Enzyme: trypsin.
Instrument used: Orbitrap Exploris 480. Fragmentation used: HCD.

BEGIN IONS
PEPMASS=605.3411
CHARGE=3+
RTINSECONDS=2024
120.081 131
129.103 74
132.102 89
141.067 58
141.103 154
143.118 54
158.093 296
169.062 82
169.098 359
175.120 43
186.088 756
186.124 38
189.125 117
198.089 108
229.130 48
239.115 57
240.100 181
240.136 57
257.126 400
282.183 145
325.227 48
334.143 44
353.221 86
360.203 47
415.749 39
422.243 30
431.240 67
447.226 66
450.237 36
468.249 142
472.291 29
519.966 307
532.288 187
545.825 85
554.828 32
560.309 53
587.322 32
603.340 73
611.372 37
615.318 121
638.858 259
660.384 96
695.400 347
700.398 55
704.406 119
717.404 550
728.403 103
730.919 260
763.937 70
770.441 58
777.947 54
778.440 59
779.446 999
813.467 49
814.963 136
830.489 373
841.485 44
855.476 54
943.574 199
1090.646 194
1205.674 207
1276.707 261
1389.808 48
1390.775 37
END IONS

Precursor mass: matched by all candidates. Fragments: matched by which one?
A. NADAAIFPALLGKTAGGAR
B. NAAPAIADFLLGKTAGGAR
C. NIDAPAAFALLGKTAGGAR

B fits best. Compare the matched b and y ions: 12 for A, 22 for B and 10 for C.

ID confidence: confident
Assignments: 175.120 = y1; 360.203 = y4; 431.240 = y5; 532.288 = y6; 660.384 = y7; 717.404 = y8; 830.489 = y9; 415.749 = y9^2+; 943.574 = y10; 472.291 = y10^2+; 1090.646 = y11; 545.825 = y11^2+; 1205.674 = y12; 603.340 = y12^2+; 1276.707 = y13; 638.858 = y13^2+; 695.400 = y14^2+; 730.919 = y15^2+; 779.446 = y16^2+; 519.966 = y16^3+; 814.963 = y17^2+; 186.088 = b2; 257.126 = b3; 813.467 = y9-NH3; 770.441 = y16-H2O^2+; 841.485 = y18-H2O^2+; 169.062 = b2-NH3; 239.115 = b3-H2O; 240.100 = b3-NH3; 158.093 = a2; 229.130 = a3; 141.103 = int. AP-CO; 169.098 = int. AP; 186.124 = int. GK; 240.136 = int. AAP; 282.183 = int. PAI; 334.143 = int. ADF; 353.221 = int. APAI; 447.226 = int. IADF; 468.249 = int. PAIAD; 615.318 = int. PAIADF; 120.081 = Imm-F